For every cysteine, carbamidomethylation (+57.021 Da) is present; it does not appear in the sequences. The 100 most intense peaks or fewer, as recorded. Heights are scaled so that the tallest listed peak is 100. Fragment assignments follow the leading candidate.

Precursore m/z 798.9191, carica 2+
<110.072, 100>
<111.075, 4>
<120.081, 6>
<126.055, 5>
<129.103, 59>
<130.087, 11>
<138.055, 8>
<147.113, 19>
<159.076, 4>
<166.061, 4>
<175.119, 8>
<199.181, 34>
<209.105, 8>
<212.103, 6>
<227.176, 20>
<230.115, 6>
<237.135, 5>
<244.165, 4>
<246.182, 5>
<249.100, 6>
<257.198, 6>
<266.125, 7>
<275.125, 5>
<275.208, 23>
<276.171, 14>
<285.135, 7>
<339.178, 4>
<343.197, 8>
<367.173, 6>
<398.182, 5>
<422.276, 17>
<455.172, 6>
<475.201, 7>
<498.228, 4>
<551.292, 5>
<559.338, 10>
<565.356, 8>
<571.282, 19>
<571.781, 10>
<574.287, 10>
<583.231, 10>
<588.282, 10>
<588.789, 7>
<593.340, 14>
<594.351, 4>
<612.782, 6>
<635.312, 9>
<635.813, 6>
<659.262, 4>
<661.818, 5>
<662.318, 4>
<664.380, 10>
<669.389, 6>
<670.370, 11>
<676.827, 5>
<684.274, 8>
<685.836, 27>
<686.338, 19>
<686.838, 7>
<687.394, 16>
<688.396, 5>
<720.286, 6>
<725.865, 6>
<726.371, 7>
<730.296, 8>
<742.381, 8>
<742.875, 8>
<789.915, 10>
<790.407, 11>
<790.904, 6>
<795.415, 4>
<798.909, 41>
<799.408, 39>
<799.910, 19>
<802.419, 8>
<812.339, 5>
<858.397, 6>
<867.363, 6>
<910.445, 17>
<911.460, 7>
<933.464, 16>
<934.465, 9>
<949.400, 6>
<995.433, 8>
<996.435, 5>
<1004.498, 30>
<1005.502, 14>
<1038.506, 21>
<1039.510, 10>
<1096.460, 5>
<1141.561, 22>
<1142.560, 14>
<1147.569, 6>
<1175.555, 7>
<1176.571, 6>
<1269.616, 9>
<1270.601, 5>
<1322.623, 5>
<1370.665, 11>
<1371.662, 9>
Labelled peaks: {"147.11": "y1", "275.21": "y2", "422.28": "y3", "559.34": "y4", "687.39": "y5", "802.42": "y6", "933.46": "y7", "1004.50": "y8", "1141.56": "y9", "571.28": "y9(2+)", "1269.62": "y11", "635.31": "y11(2+)", "1370.67": "y12", "685.84": "y12(2+)", "742.38": "y13(2+)", "227.18": "b2", "593.34": "b6", "664.38": "b7", "795.42": "b8", "910.45": "b9", "1038.51": "b10", "1175.56": "b11", "588.28": "b11(2+)", "1322.62": "b12", "661.82": "b12(2+)", "725.87": "b13(2+)", "129.10": "y1-18", "130.09": "y1-17", "257.20": "y2-18", "670.37": "y5-17", "676.83": "y12-18(2+)", "199.18": "a2", "1147.57": "a11", "789.92": "precursor-18(2+)", "790.41": "precursor-17(2+)", "159.08": "TG internal", "209.11": "AH internal", "212.10": "TGA-18 internal", "230.12": "TGA internal", "266.13": "QH internal", "276.17": "FK internal", "285.14": "HF internal", "343.20": "LTGA internal", "367.17": "TGAH internal", "455.17": "HAMD internal", "110.07": "Imm-H", "120.08": "Imm-F", "111.08": "Imm-H M+1", "571.78": "y9(2+) M+1", "588.79": "b11(2+) M+1", "635.81": "y11(2+) M+1", "662.32": "b12(2+) M+1", "686.34": "y12(2+) M+1", "686.84": "y12(2+) M+2", "688.40": "y5 M+1", "726.37": "b13(2+) M+1", "790.90": "precursor-17(2+) M+1", "934.47": "y7 M+1", "1005.50": "y8 M+1", "1039.51": "b10 M+1", "1142.56": "y9 M+1", "1371.66": "y12 M+1"}
Sequences that fit:
* LLTGAHAMDQHFKK (99%)
Modified residues: none | Precursor mass error: -0.4 ppm | Explained intensity: 73% | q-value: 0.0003 | From protein: Glucose-6-phosphate isomerase (M513_06373, A0A085M671) | Location: 446-459 | Organism: Trichuris suis | Neutral mass: 1595.824 Da | Order not fixed by the main ion series: G4-A5

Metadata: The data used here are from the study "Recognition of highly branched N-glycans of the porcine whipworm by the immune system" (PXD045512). Species of origin: Trichuris suis. The protease here was trypsin. Data acquired on Q Exactive.